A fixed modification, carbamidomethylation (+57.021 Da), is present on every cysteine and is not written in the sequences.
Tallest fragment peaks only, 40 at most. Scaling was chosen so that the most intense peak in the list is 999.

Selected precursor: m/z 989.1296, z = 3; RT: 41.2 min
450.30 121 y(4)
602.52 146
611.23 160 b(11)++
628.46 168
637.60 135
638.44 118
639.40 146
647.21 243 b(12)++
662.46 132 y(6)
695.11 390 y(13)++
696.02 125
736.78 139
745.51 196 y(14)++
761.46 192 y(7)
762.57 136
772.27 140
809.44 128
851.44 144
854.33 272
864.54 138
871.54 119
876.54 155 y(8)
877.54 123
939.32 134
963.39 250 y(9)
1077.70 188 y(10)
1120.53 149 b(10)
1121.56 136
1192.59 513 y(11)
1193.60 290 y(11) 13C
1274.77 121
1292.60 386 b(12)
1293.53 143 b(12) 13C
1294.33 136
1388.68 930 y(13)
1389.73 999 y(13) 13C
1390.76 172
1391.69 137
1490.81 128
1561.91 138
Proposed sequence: GTM(ox)CAHTDMVTAIATPVDNSDVIVTSSR
Conf.: 0.50
Runners-up: GTMCAHTDM(ox)VTAIATPVDNSDVIVTSSR (prob. 0.40)
Too few site-determining ions to place the modification firmly.
Source protein: Small ribosomal subunit protein RACK1y (RACK1B, Q9C4Z6); Location: 9-36; Taxon: Arabidopsis thaliana

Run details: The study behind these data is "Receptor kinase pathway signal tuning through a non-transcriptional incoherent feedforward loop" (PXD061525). The sample material stems from Arabidopsis thaliana. The sample: treatment: CLE45 peptide; material: roots; dose: 20 nM; time: 3 h treatment; extract: anti-GFP immunoprecipitate, gel lane 15-250 kDa. Protein cleavage by trypsin. Instrument | Orbitrap Fusion. MS2 resolution: low (0.5 m/z tolerance).